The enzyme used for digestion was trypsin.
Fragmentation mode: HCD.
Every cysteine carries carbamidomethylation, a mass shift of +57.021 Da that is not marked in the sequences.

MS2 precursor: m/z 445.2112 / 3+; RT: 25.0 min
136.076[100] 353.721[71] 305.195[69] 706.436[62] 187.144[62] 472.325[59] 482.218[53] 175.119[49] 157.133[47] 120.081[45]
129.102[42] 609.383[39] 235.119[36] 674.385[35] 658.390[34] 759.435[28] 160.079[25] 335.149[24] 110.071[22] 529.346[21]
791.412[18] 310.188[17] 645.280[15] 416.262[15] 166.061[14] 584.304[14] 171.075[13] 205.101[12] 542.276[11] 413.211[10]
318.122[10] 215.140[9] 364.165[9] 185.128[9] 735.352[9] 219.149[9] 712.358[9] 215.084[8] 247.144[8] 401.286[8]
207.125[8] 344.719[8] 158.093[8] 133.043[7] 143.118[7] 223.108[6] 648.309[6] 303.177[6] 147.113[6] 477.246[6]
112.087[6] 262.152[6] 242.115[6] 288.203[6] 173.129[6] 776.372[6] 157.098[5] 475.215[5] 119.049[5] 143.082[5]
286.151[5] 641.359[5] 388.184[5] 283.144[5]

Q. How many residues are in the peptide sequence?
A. The peptide is 11 residues long.

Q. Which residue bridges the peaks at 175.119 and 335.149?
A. The interval measures 160.030 and matches cysteine (C) with carbamidomethylation, residue mass 160.031.

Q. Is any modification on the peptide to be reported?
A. No, none to report.

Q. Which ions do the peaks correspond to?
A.
y1: 175.119
y2: 335.149
y3: 482.218
y4: 645.280
b2: 215.140
y1-17: 158.093
y2-17: 318.122
b6-18: 584.304
a2: 187.144
internal KDSG: 388.184
imm(R-17): 112.087
imm(F): 120.081
imm(C(cam)): 133.043
imm(Y): 136.076

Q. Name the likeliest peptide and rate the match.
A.
1) TLKDSGSYFCR (prob. 0.99)

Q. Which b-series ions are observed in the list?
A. b2.

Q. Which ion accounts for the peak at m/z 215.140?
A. m/z 215.140 is assigned as b2, that is, the first 2 residues (TL), charge 1+.

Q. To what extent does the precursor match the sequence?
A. By calculation the m/z is 445.2117, which means an error of -1.1 ppm.

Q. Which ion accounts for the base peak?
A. The ion imm(Y) gives the peak at m/z 136.076; it corresponds to the immonium ion of tyrosine.